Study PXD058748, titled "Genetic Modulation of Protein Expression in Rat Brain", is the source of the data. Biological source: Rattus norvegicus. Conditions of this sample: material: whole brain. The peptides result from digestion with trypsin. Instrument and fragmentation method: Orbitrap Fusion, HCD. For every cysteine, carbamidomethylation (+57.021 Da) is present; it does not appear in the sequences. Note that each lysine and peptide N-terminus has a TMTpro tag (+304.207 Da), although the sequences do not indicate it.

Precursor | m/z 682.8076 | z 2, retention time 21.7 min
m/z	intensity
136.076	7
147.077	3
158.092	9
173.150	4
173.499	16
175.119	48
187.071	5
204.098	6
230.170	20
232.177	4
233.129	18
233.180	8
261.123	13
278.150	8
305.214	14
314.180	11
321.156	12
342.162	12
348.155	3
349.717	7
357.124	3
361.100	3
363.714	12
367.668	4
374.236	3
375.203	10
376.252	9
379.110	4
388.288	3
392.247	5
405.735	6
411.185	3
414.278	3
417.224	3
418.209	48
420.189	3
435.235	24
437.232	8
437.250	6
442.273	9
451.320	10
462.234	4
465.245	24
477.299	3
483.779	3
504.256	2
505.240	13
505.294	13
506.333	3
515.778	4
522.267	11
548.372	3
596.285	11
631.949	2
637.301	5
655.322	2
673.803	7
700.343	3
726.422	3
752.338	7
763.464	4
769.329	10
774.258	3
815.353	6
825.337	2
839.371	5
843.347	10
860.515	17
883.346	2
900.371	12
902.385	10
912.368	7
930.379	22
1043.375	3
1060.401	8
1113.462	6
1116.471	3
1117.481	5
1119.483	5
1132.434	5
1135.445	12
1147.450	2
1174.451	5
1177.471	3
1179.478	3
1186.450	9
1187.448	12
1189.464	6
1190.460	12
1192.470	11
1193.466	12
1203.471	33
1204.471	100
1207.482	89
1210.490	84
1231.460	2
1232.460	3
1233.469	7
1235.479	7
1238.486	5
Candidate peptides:
#1 CMSCSPYR, probability 95%
Intensity explained: 30%; Bonds covered: 5 of 7; Species: Rattus norvegicus; Observed mass: 1363.601 Da
Ion assignments: 136.076 = imm(Y), 158.092 = y1-17, 175.119 = y1, 305.214 = tag ion, 321.156 = y2-17, 348.155 = internal SPY, 361.100 = internal MSC-18, 379.110 = internal MSC, 417.224 = y3-18, 418.209 = y3-17, 435.235 = y3, 437.250 = a1, 465.245 = b1, 504.256 = y4-18, 505.240 = y4-17, 522.267 = y4, 596.285 = b2, 655.322 = a3, 673.803 = parent-18(2+), 769.329 = y6, 815.353 = a4, 825.337 = b4-18, 843.347 = b4, 883.346 = y7-17, 900.371 = y7, 902.385 = a5, 912.368 = b5-18, 930.379 = b5